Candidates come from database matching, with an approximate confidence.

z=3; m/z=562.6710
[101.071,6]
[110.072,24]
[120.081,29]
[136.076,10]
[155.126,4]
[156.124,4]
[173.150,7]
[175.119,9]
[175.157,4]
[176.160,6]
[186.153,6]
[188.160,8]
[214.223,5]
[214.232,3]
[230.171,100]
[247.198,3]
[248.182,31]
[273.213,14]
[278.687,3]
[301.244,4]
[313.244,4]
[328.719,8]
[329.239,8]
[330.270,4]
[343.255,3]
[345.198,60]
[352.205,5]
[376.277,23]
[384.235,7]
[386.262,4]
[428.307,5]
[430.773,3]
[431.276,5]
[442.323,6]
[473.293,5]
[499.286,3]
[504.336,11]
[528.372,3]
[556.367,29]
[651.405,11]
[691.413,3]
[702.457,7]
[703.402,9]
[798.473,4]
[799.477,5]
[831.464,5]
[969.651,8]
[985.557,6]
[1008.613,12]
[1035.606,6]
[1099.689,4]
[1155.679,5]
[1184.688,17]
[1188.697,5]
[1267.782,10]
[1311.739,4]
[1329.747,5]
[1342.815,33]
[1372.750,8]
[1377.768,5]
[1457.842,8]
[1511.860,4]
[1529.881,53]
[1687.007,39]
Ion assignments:
* 230.171 = intact tag
* 345.198 = b(1)
* 120.081 = imm F
* 376.277 = y(1)
* 504.336 = y(2)
* 651.405 = y(3)
* 702.457 = b(2)
* 101.071 = imm Q
* 1035.606 = b(4)
* 798.473 = y(4)
* 691.413 = internal-K[TMT6plex]WF
Top hit: [TMT6plex]-N[Deamidated]K[TMT6plex]WFFQK[TMT6plex]
Confidence: confident, 99%
Alternative assignments: n/a
Molecular formula: C74[13C]12H127N14[15N]3O17
Mass error: +0.1 ppm
Cleavages seen: 6 of 6
Organism: Homo sapiens
Measured neutral mass: 1684.991 Da

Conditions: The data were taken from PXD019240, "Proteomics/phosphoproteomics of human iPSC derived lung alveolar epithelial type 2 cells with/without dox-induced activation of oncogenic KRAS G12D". Organism(s): Homo sapiens. Sample details: strain: iPSC line with NKX2-1 GFP and SFTPC tdTomato reporters; material: iPSC-derived alveolar epithelial type 2 cells; genotype: doxycycline-inducible KRAS G12D in AAVS1; extract: whole proteome; tmt mix: doxycycline vs vehicle. Cleavage enzyme: trypsin. Spectrometer: Q Exactive HF-X. These are deconvoluted peaks, so an ion of higher charge, the precursor included, can appear at its 1+ m/z.